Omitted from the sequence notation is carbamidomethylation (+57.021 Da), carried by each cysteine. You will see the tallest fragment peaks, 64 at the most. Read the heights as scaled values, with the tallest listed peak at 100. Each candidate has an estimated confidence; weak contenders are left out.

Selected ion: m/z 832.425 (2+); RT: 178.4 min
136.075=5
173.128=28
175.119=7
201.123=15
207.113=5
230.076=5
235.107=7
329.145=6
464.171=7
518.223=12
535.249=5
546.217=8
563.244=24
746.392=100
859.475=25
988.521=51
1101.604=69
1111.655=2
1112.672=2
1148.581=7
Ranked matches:
1. AYDNVIEIPAFQQR	firm, 99%
Modifications: none
Elemental formula: C75H114N20O23
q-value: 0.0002
From protein: Mannosyltransferase (PP_1780, Q88LZ6)
Taxon: Pseudomonas putida
Order taken from the database: A1-Y2, D3-N4, P9-Q13
Peak annotations: [(175.119, "y1"), (746.392, "y6"), (859.475, "y7"), (988.521, "y8"), (1101.604, "y9"), (235.107, "b2"), (464.171, "b4"), (563.244, "b5"), (546.217, "b5-NH3"), (207.113, "a2"), (535.249, "a5"), (230.076, "internal DN"), (329.145, "internal DNV"), (136.075, "immonium Y")]

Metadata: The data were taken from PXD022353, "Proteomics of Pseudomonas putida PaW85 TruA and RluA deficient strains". Species: Pseudomonas putida KT2440. Digested with trypsin. Data were collected on LTQ Orbitrap XL.